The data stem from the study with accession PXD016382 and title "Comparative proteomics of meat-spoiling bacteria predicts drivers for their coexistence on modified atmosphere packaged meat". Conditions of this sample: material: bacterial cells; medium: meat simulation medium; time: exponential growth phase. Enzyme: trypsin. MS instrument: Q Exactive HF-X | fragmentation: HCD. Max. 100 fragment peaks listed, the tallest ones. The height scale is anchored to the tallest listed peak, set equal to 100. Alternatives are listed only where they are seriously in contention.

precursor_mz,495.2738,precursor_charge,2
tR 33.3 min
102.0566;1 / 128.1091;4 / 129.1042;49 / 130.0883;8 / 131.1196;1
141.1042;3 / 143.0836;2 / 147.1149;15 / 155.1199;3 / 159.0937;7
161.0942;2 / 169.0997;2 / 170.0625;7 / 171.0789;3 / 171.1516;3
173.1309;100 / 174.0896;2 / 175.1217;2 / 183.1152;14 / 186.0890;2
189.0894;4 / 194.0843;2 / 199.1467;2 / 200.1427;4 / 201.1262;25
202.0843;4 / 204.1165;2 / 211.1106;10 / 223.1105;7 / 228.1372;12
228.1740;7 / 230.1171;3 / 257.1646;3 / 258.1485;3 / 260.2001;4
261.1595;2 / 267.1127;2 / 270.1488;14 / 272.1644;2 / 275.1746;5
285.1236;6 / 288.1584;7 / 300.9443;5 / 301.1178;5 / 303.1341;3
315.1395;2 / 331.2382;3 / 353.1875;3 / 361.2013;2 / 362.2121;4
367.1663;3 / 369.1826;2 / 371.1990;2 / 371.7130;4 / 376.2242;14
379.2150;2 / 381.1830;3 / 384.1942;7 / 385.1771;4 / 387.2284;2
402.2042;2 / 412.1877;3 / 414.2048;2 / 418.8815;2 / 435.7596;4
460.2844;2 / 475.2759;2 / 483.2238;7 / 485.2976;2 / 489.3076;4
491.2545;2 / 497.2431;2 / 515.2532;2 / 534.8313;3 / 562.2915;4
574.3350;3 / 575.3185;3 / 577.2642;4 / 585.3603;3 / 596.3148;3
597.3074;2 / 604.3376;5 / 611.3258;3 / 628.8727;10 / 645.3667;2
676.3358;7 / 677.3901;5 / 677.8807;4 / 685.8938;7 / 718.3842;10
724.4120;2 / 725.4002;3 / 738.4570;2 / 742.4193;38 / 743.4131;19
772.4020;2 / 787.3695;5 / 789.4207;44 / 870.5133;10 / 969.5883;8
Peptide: SIANDITQK (prob. 99%)
Mods: none
Molecular formula: C41H72N12O16
Monoisotopic mass: 988.5189 Da
Precursor mass error: +14.3 ppm
Matched intensity: 48%
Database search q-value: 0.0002
Measured neutral mass: 988.533 Da
Order not fixed by the main ion series: S1-I2
Ions assigned:
m/z 147.1149: y1
m/z 275.1746: y2
m/z 376.2242: y3
m/z 489.3076: y4
m/z 604.3376: y5
m/z 718.3842: y6
m/z 789.4207: y7
m/z 201.1262: b2
m/z 272.1644: b3
m/z 129.1042: y1-H2O
m/z 130.0883: y1-NH3
m/z 257.1646: y2-H2O
m/z 258.1485: y2-NH3
m/z 183.1152: b2-H2O
m/z 369.1826: b4-NH3
m/z 483.2238: b5-H2O
m/z 596.3148: b6-H2O
m/z 173.1309: a2
m/z 301.1178: internal AND
m/z 414.2048: internal IAND
Apparently also in the isolation window: LNSTVVKPANEAIK, charge 3, m/z 495.29; its peaks: b2 228.1372, y2 260.2001, y3 331.2382, y4 460.2844, y6 645.3667, y7 742.4193, y8 870.5133, y9 969.5883